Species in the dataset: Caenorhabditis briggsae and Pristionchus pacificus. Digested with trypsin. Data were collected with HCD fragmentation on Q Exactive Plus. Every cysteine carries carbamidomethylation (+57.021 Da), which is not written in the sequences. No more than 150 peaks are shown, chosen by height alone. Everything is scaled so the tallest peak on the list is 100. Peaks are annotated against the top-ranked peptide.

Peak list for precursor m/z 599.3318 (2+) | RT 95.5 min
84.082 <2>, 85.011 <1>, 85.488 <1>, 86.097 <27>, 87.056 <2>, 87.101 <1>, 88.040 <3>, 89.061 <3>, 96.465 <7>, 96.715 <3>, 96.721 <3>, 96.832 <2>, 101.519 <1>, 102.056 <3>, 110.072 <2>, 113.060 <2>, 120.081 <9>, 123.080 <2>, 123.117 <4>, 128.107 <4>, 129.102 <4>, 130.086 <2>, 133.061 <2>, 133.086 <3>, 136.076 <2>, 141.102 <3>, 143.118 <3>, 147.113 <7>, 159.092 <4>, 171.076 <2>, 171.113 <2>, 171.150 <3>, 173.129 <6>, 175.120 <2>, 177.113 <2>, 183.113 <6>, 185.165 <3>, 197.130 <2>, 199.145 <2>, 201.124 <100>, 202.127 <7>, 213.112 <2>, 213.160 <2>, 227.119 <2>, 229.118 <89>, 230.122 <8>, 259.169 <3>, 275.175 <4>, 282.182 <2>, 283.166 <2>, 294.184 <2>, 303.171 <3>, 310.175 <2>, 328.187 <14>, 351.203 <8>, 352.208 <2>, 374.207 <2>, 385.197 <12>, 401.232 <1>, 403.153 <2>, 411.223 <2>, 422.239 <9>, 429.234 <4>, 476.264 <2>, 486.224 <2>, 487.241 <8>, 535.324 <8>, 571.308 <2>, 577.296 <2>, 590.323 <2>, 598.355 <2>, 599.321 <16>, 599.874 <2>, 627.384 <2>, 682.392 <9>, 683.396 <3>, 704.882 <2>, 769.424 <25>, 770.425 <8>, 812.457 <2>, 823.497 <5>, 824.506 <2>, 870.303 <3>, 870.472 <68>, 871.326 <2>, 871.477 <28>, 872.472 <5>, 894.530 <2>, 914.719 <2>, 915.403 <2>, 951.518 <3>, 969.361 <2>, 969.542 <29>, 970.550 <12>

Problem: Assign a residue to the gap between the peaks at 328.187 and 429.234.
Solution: Gap: 101.047 | Match: threonine (T) | Residue mass: 101.048

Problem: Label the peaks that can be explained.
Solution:
a2	201.124
b2	229.118
y8	870.472
y9	969.542
y8 M+1	871.477
imm L/I	86.097
y7	769.424
b3	328.187
y9 M+1	970.550
y4	422.239
y6	682.392
imm F	120.081
y5	535.324
y7 M+1	770.425
y3	351.203
b2 M+1	230.122
y1	147.113
a2 M+1	202.127
b4	429.234
y1-H2O	129.102
a1	88.040
internal LV-CO	185.165
y6 M+1	683.396
y3 M+1	352.208
y1-NH3	130.086
precursor-H2O^2+	590.323
b4-H2O	411.223
y2	294.184
y9-H2O^2+	476.264
imm K-NH3	84.082
internal LV	213.160
b3-H2O	310.175
imm L/I M+1	87.101

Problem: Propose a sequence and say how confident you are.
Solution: {"DLVTSFLAGFK": "99%"}

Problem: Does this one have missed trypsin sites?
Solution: Zero.

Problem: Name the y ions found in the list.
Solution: y1, y2, y3, y4, y5, y6, y7, y8 and y9.